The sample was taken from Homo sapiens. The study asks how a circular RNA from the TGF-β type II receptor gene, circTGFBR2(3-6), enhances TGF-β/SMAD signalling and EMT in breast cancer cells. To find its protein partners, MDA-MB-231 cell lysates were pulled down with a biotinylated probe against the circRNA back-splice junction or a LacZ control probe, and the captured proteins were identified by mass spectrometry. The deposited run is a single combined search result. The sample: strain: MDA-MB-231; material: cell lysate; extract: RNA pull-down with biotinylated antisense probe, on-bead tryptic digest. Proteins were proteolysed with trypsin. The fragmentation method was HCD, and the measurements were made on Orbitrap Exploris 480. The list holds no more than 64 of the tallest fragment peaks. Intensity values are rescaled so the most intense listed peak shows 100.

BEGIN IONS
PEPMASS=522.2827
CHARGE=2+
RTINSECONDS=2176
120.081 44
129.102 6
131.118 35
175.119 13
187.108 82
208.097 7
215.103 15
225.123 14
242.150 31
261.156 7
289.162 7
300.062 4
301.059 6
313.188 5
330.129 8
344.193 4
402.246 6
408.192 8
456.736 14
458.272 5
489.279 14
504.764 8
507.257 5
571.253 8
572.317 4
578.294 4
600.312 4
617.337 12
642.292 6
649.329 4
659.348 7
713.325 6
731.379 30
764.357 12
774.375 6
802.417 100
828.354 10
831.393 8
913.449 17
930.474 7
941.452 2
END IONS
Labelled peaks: 175.119 y1, 225.123 b2-17, 242.150 b2, 289.162 y2, 313.188 b3, 402.246 y3, 456.736 y8-18(2+), 489.279 y4, 600.312 y5-17, 617.337 y5, 731.379 y6, 802.417 y7, 913.449 y8-17, 930.474 y8
Putative IDs:
  LQANQSLNR [0.99]
Theoretical neutral mass: 1042.5520 Da; Precursor mass error: -1.1 ppm; Share of listed intensity explained: 46%; Bonds covered: 8 of 8; Source protein: DNA topoisomerase 3-alpha (TOP3A, Q13472); Residues: 766-774; Taxon: Homo sapiens; Neutral mass: 1042.551 Da; Residues whose order the peaks leave open: none